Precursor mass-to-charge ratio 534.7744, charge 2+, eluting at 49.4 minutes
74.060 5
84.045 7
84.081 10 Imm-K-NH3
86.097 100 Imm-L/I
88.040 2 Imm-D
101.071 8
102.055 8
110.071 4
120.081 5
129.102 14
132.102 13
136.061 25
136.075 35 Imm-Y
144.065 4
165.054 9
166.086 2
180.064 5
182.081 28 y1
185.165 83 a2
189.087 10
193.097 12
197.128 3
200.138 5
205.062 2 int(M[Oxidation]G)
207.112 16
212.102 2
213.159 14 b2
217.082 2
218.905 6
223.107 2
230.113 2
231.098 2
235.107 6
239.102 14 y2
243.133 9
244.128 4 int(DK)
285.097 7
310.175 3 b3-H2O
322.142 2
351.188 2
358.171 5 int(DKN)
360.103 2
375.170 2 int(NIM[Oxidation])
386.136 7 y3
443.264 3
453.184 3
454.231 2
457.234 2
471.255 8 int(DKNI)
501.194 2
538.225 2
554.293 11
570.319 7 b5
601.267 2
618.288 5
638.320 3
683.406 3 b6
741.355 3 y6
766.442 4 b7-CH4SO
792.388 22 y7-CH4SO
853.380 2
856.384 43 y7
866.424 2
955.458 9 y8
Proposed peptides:
- LVDKNIM[Oxidation]GY (99%)
Mods: oxidation on M7
Theoretical neutral mass: 1067.5321 Da
Precursor error: +2.0 ppm
Intensity explained: 63%
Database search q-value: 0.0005
From protein: Alsin (ALS2, Q96Q42)
Protein positions: 683-691
Protein's organism: Homo sapiens
Precursor neutral mass: 1067.534 Da

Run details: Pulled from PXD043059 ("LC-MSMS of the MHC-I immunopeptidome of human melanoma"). Sampled organism(s): Homo sapiens. Sample details: extract: MHC class I immunoprecipitated peptides. The workflow contained no protease digestion step. The instrument used was orbitrap.